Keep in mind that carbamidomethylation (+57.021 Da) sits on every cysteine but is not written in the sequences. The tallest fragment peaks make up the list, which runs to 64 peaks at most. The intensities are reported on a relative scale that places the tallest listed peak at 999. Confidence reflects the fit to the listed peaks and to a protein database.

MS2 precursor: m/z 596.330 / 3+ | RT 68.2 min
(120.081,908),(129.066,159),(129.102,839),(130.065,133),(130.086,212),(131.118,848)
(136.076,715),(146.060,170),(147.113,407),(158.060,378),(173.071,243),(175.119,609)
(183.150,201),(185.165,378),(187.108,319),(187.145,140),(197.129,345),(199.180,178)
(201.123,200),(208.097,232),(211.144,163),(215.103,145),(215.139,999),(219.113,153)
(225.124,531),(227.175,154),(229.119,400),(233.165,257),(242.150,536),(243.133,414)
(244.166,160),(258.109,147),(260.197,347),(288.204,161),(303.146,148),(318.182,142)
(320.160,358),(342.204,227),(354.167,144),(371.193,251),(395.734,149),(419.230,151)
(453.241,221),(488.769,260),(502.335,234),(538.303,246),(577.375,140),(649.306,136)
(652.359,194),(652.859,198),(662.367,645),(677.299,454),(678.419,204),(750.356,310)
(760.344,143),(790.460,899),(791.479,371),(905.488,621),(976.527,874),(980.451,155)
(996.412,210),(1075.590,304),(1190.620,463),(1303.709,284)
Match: LQEILDVADKCTIIR (confidence 99%)
Mods: only the fixed ones | Source protein: ABC transporter, ATP-binding protein (TDE_1949, Q73LB6) | Location: 201-215 | Neutral mass: 1785.968 Da | Order taken from the database: L1-Q2, T12-I13
Labelled peaks:
790.46,y6
976.53,y8
662.37,y5
905.49,y7
175.12,y1
242.15,b2
225.12,b2-NH3
1190.62,y10
1075.59,y9
1303.71,y11
488.77,y8 2+
371.19,b3
538.30,y9 2+
502.34,y4
342.20,int ILD
652.86,y11 2+ isotope
652.36,y11 2+
288.20,y2
395.73,y6 2+
354.17,b3-NH3

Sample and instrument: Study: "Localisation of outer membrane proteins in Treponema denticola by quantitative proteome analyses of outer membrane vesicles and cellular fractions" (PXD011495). Sampled organism(s): Treponema denticola ATCC 35405. Experimental condition: strain: ATCC 35405. The proteins had been digested by trypsin. MS2 spectra: HCD, acquired on Q Exactive.